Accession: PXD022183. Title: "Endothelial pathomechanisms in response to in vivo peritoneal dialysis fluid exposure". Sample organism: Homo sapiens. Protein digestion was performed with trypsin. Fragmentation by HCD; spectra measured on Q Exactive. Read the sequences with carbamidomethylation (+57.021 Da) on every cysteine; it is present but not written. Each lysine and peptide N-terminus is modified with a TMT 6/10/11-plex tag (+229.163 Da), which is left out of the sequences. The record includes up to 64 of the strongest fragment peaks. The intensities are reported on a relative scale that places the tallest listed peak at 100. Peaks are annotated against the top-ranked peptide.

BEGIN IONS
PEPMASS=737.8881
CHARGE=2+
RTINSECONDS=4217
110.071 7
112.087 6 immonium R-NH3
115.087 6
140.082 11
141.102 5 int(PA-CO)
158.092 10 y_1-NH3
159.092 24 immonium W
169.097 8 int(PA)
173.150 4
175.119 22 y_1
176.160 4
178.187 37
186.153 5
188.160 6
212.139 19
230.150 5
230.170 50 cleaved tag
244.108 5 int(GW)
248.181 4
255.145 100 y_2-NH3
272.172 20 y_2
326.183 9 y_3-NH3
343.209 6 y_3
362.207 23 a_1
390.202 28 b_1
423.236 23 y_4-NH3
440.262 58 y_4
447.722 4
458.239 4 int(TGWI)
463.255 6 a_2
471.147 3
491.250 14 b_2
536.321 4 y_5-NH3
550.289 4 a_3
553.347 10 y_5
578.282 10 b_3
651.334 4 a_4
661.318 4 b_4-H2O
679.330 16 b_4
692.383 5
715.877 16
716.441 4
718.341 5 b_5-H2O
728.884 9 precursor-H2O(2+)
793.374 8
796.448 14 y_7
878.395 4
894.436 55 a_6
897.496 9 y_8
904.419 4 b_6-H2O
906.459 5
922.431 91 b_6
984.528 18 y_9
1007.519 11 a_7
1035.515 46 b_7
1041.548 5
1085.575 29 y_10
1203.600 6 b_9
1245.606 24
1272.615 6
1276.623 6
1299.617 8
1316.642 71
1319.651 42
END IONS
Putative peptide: CTSTGWIPAPR (confidence 99%)
Theoretical neutral mass: 1473.7601 Da
Bond coverage: 9 of 10
Organism: Homo sapiens
Precursor neutral mass: 1473.762 Da